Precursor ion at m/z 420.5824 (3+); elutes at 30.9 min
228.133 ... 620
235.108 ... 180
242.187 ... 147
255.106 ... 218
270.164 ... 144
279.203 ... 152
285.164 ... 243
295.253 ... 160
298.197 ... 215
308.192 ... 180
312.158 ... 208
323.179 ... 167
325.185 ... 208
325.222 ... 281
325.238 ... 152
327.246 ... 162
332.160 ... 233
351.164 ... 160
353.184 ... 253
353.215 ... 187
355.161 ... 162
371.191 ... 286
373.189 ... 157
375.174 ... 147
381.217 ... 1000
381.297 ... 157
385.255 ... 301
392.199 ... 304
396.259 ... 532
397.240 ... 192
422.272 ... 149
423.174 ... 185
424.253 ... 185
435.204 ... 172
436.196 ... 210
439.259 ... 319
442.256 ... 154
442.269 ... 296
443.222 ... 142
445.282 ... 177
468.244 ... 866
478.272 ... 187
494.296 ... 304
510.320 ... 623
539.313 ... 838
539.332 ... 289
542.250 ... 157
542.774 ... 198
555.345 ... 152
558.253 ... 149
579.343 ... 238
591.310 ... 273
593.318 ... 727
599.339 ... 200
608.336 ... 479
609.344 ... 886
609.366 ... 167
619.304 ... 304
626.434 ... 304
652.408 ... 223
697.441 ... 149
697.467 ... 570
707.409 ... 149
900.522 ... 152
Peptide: VKVDPINIYAK
Estimated confidence: 0.99
Modifications: none | Molecular formula: C59H98N14O16 | Theoretical neutral mass: 1258.7285 Da | Precursor error: -2.5 ppm | Backbone bonds with an ion: 5 of 10 | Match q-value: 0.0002 | Protein match: YnbE-like lipoprotein (CCNA_03666, A0A0H3CDP7) | Measured neutral mass: 1258.725 Da | Stretches of unproven order: V1-D4, Y9-K11
Annotation:
b5^2 270.164
int(VDP) 312.158
y3 381.217
b4-18 424.253
b4 442.269
y4 494.296
b5 539.313
y5-17 591.310
y5 608.336
b6 652.408

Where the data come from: The analysed material came from Caulobacter vibrioides NA1000. The sample: strain: NA1000; material: whole cells. Proteolysis: trypsin. The spectra were recorded on timsTOF Pro.